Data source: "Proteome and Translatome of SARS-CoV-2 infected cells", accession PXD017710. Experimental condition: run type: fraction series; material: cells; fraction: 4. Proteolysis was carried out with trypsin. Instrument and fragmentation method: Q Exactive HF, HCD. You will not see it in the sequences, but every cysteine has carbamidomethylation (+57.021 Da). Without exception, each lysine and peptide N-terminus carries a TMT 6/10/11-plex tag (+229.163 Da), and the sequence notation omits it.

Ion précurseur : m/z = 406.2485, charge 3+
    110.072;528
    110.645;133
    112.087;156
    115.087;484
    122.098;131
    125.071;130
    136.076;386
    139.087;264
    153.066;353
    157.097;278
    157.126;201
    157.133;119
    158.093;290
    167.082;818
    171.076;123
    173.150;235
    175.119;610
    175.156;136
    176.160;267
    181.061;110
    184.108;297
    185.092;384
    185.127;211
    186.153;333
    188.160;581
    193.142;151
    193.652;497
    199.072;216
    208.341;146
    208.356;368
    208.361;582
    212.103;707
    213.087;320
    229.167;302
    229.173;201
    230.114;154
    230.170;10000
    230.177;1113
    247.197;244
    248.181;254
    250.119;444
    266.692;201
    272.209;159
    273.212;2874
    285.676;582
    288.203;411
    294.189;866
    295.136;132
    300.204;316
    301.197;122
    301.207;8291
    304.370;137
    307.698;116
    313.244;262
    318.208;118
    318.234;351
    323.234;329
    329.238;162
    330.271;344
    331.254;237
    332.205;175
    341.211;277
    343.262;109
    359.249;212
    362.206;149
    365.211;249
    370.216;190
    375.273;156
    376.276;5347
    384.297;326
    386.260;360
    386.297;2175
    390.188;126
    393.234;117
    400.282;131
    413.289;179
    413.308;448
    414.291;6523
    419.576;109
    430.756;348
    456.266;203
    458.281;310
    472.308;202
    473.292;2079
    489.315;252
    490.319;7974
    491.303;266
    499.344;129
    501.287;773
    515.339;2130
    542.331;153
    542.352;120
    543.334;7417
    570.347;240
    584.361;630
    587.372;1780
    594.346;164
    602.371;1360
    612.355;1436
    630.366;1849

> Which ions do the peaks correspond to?
y1 +K 376.276
y2 +N 490.319
y3 +P 587.372
y3²⁺ 294.189
b1 +A 301.207
b2 +I 414.291
b3 +E 543.334
b4 +S 630.366
y1-NH3 359.249
y2-H2O 472.308
y2-NH3 473.292
y3-NH3 570.347
y3-NH3²⁺ 285.676
b4-H2O 612.355
a1 273.212
a2 386.297
a3 515.339
a4 602.371
int. SP-CO 157.097
int. SP-H2O 167.082
int. PN-CO 184.108
int. SP 185.092
int. PN 212.103
whole tag 230.170

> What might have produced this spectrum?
{"AIESPNK": "confident, 99%"}